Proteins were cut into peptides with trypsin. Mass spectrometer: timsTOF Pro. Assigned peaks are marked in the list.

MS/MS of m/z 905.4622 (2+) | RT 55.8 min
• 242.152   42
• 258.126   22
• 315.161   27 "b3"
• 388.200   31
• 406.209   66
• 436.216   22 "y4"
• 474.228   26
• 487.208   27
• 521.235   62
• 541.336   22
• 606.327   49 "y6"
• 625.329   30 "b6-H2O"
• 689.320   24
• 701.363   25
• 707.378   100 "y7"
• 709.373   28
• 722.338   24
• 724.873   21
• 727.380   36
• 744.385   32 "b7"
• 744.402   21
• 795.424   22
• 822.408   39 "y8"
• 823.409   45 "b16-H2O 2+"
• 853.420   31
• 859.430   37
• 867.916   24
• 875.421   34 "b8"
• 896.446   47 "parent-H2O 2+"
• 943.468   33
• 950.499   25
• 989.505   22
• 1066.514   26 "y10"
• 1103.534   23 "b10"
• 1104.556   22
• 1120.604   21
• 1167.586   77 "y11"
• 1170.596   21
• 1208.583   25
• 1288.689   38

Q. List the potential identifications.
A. KADNTLTMIDTGIGMTK [confident, 99%]

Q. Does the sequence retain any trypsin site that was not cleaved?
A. Cleavage did not occur after K1; the total is 1.

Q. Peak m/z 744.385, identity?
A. Peak m/z 744.385 -> b7: the first 7 residues (KADNTLT), charge 1+.

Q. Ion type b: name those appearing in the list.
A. b3, b7, b8 and b10.